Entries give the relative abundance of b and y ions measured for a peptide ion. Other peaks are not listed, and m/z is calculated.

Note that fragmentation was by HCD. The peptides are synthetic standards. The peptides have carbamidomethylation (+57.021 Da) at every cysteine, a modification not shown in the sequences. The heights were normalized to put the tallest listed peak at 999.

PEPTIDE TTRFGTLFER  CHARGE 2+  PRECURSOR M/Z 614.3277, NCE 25
(175.119, 999) y1+
(203.103, 90) b2+
(304.162, 36) y2+
(359.204, 218) b3+
(451.230, 59) y3+
(506.272, 37) b4+
(513.280, 98) y8++
(527.272, 43) b9++
(563.294, 29) b5+
(563.804, 64) y9++
(564.314, 111) y4+
(664.341, 41) b6+
(665.362, 44) y5+
(722.383, 179) y6+
(777.425, 154) b7+
(869.452, 376) y7+
(924.494, 138) b8+
(1025.553, 48) y8+
(1053.536, 524) b9+

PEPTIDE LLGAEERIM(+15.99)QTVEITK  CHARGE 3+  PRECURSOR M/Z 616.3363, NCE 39
(147.113, 706) y1+
(227.175, 347) b2+
(248.160, 999) y2+
(284.197, 135) b3+
(361.245, 277) y3+
(490.287, 195) y4+
(589.356, 43) y5+
(682.366, 37) y11++
(690.403, 44) y6+
(746.887, 26) y12++
(769.420, 42) b7+
(800.424, 20) b14++
(810.917, 171) y14++
(818.462, 22) y7+
(965.497, 19) y8+

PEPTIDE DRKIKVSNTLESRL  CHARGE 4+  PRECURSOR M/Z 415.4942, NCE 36
(132.102, 12) y1+
(252.642, 1) y4++
(257.161, 7) b4++
(272.135, 18) b2+
(288.203, 15) y2+
(309.184, 13) y5++
(314.522, 3) b8+++
(321.208, 23) b5++
(348.205, 22) b9+++
(370.742, 39) b6++
(375.235, 316) y3+
(400.230, 30) b3+
(414.259, 49) b7++
(471.280, 192) b8++
(504.278, 999) y4+
(521.804, 398) b9++
(578.346, 12) b10++
(617.362, 62) y5+
(641.409, 22) b5+
(718.409, 2) y6+
(740.478, 11) b6+
(827.510, 5) b7+
(941.553, 3) b8+

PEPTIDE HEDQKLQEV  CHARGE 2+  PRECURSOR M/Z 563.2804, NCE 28
(118.086, 199) y1+
(247.129, 191) y2+
(267.109, 919) b2+
(376.190, 111) b6++
(382.136, 442) b3+
(440.220, 587) b7++
(488.271, 53) y4+
(504.741, 999) b8++
(510.194, 414) b4+
(616.366, 133) y5+
(638.289, 475) b5+
(744.425, 235) y6+
(751.373, 390) b6+
(859.452, 646) y7+
(879.432, 411) b7+
(988.495, 621) y8+

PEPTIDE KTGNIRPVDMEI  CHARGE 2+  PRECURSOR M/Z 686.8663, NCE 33
(132.102, 274) y1+
(230.150, 150) b2+
(261.145, 113) y2+
(392.185, 63) y3+
(433.764, 61) b8++
(491.277, 793) b9++
(556.798, 257) b10++
(621.319, 822) b11++
(670.399, 275) b6+
(703.333, 144) y6+
(859.434, 208) y7+
(866.521, 78) b8+
(972.518, 114) y8+
(981.548, 574) b9+
(1086.561, 101) y9+
(1112.588, 190) b10+
(1143.583, 805) y10+
(1241.631, 163) b11+
(1244.630, 999) y11+

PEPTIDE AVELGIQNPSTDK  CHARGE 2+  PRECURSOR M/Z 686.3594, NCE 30
(147.113, 115) y1+
(171.113, 792) b2+
(300.155, 179) b3+
(413.239, 380) b4+
(601.307, 101) y11++
(959.479, 999) y9+
(1201.606, 793) y11+

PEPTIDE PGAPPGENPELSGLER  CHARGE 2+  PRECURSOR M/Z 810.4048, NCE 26
(155.081, 11) b2+
(175.119, 12) y1+
(226.119, 34) b3+
(304.162, 2) y2+
(323.171, 47) b4+
(420.224, 5) b5+
(474.267, 9) y4+
(477.246, 7) b6+
(561.299, 15) y5+
(606.288, 31) b7+
(649.323, 28) y12++
(674.383, 10) y6+
(697.849, 999) y13++
(720.331, 30) b8+
(733.368, 55) y14++
(761.878, 3) y15++
(900.479, 62) y8+
(946.427, 2) b10+
(1014.521, 48) y9+
(1059.510, 7) b11+
(1143.564, 6) y10+
(1200.585, 9) y11+
(1297.638, 75) y12+
(1394.691, 24) y13+
(1445.691, 2) b15+

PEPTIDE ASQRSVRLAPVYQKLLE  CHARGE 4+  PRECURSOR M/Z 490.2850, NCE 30
(148.060, 174) y1+
(159.076, 9) b2+
(222.122, 5) b4++
(261.145, 33) y2+
(300.179, 8) b8+++
(315.695, 6) y5++
(323.858, 80) b9+++
(356.209, 12) b10+++
(374.229, 5) y3+
(393.222, 20) b7++
(397.226, 36) y6++
(443.236, 7) b4+
(449.764, 43) b8++
(485.283, 999) b9++
(502.324, 101) y4+
(533.809, 60) b10++
(558.002, 10) y14+++
(566.665, 126) b15+++
(583.344, 802) b11++
(604.360, 64) b16+++
(630.382, 107) y5+
(664.875, 120) b12++
(728.905, 106) b13++
(792.952, 48) b14++
(793.445, 124) y6+
(849.494, 12) b15++

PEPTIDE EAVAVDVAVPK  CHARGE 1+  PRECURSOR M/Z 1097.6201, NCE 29
(244.166, 211) y2+
(300.155, 140) b3+
(343.234, 102) y3+
(371.193, 183) b4+
(414.271, 113) y4+
(470.261, 204) b5+
(513.340, 101) y5+
(585.288, 433) b6+
(684.356, 444) b7+
(755.393, 999) b8+
(798.472, 58) y8+
(854.462, 304) b9+

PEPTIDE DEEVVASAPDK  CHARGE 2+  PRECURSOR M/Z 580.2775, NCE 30
(147.113, 132) y1+
(245.077, 756) b2+
(344.187, 33) y7++
(359.193, 527) y3+
(374.119, 906) b3+
(430.230, 170) y4+
(473.188, 295) b4+
(517.262, 319) y5+
(572.256, 71) b5+
(588.299, 695) y6+
(643.293, 31) b6+
(687.367, 999) y7+
(786.436, 382) y8+
(915.478, 280) y9+

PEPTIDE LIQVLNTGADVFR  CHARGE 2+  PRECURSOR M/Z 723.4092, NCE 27
(175.119, 62) y1+
(227.175, 274) b2+
(322.187, 98) y2+
(355.234, 999) b3+
(421.256, 119) y3+
(440.220, 15) y8++
(454.302, 527) b4+
(496.762, 17) y9++
(536.283, 97) y4+
(546.296, 4) y10++
(567.386, 138) b5+
(607.320, 73) y5+
(610.325, 230) y11++
(664.341, 425) y6+
(666.867, 33) y12++
(681.429, 33) b6+
(765.389, 354) y7+
(782.477, 46) b7+
(839.499, 8) b8+
(879.432, 983) y8+
(910.536, 10) b9+
(992.516, 946) y9+
(1025.563, 3) b10+
(1091.584, 594) y10+
(1124.631, 7) b11+
(1219.643, 293) y11+
(1271.699, 4) b12+
(1332.727, 3) y12+

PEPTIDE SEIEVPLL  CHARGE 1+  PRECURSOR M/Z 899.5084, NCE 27
(217.082, 147) b2+
(245.186, 49) y2+
(330.166, 230) b3+
(342.239, 999) y3+
(441.307, 108) y4+
(459.209, 789) b4+
(558.277, 234) b5+
(570.350, 3) y5+
(655.330, 30) b6+
(768.414, 19) b7+